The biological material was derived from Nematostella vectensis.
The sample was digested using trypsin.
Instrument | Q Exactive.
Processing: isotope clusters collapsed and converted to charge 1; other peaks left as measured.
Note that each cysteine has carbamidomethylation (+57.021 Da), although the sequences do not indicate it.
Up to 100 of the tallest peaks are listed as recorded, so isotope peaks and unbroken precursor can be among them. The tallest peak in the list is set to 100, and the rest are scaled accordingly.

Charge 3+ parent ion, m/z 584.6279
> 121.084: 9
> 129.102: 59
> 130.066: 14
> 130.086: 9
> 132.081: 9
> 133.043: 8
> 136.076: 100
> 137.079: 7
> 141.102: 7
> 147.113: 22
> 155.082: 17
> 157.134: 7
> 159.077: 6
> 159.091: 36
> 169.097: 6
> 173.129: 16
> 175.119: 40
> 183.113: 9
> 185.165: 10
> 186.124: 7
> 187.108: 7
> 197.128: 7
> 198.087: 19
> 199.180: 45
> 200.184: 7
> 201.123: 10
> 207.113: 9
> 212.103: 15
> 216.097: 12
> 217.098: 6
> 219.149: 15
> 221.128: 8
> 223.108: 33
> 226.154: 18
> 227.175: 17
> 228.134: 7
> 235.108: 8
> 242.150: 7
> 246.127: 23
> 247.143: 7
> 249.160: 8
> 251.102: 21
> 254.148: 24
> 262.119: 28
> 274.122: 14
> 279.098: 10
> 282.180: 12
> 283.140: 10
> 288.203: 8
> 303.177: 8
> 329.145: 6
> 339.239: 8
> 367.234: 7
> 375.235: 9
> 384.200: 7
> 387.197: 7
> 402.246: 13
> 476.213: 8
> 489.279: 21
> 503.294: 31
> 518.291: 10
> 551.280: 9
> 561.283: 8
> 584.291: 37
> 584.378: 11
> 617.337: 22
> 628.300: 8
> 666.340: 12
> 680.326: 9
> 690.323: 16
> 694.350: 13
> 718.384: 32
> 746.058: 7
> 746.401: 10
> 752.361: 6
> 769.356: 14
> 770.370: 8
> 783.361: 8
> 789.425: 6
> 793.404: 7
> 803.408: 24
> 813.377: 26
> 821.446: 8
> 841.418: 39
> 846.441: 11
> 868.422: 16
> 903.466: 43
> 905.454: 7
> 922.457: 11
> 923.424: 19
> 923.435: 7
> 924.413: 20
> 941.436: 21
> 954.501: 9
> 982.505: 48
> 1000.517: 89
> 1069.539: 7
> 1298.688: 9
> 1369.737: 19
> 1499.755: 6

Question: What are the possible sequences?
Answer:
* FNVDYLPGGATQNSIR [99%]

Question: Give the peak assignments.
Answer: 136.076 = immonium Y, 137.079 = immonium Y isotope, 175.119 = y1, 212.103 = int PGG, 262.119 = b2, 283.140 = int PGGA, 288.203 = y2, 329.145 = int NVD, 375.235 = y3, 476.213 = b4, 489.279 = y4, 617.337 = y5, 718.384 = y6, 752.361 = b6, 789.425 = y7, 846.441 = y8, 903.466 = y9, 982.505 = y10-H2O, 1000.517 = y10

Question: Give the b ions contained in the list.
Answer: b2, b4 and b6.

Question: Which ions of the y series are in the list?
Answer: y1, y2, y3, y4, y5, y6, y7, y8, y9 and y10.